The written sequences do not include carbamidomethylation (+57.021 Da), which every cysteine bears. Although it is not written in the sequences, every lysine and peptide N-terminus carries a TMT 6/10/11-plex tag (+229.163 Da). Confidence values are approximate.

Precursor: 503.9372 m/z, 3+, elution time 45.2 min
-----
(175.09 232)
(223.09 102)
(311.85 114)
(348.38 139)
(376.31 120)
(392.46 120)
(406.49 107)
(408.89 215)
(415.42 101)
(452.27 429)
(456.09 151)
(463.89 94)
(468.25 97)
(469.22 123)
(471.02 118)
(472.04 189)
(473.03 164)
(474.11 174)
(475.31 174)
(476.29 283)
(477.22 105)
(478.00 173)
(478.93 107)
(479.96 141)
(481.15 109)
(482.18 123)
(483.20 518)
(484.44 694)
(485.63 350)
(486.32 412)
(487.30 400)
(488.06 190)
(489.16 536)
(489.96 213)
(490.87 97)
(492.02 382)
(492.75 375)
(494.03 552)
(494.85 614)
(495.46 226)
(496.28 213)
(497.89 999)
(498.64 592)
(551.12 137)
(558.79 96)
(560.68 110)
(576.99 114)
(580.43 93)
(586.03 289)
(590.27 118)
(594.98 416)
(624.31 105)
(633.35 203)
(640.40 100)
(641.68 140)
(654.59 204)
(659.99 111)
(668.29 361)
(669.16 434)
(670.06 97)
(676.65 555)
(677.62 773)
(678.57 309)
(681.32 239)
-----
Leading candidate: RSPSATGQSSFR
Assignment confidence: 98%
Elemental formula: C60[13C]4H105N20[15N]O21 | Bonds covered: 5 of 11 | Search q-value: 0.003 | Protein: Microtubule-associated serine/threonine-protein kinase 4 (MAST4, O15021) | Position in protein: 2439-2450 | Species: Homo sapiens | Neutral mass: 1508.790 Da | Residues whose order the peaks leave open: R1-P3, S4-T6, Q8-S10
Explained peaks: 175.09 -> y1, 624.31 -> y5, 681.32 -> y6, 471.02 -> y9^2, 415.42 -> b6^2, 594.98 -> b10^2, 668.29 -> b11^2, 497.89 -> p-18^3

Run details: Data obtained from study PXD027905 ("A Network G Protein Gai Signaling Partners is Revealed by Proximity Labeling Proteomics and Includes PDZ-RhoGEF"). The sample comes from Homo sapiens. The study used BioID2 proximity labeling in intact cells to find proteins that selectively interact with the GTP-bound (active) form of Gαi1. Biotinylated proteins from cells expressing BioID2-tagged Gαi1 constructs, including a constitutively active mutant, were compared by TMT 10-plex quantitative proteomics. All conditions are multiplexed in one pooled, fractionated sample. The digestion used trypsin. Precursors were fragmented using CID; instrument: Orbitrap Fusion. MS2 resolution: low (0.5 m/z tolerance).